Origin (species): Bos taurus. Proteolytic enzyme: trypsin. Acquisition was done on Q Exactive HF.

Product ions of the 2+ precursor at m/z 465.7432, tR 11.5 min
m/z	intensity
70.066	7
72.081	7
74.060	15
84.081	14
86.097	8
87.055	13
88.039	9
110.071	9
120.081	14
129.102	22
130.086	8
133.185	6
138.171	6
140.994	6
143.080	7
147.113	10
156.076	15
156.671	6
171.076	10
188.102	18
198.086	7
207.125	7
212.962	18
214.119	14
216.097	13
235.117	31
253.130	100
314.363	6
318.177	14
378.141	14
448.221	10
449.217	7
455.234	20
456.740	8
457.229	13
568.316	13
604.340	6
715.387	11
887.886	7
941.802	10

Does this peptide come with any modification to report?
No, nothing to report.

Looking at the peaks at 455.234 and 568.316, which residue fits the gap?
Here the gap is 113.082, a match for leucine or isoleucine (L/I) with its residue mass of 113.084.

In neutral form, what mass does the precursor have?
Using (m/z − 1.00728) × 2, the mass is 929.472 Da.

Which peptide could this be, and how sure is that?
NTFIHGNK [very high]

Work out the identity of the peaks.
- 129.102: y1-18
- 455.234: y4
- 188.102: a2
- 74.060: imm(T)
- 318.177: y3
- 120.081: imm(F)
- 84.081: imm(K-17)
- 568.316: y5
- 457.229: prec-17^2
- 87.055: a1
- 216.097: b2
- 715.387: y6
- 147.113: y1
- 110.071: imm(H)
- 86.097: imm(L/I)
- 130.086: y1-17
- 456.740: prec-18^2
- 198.086: b2-18

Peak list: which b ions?
b2.

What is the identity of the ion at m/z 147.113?
It is y1 at m/z 147.113: the last residue (K), charge 1+.

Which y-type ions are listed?
y1, y3, y4, y5 and y6.

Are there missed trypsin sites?
No.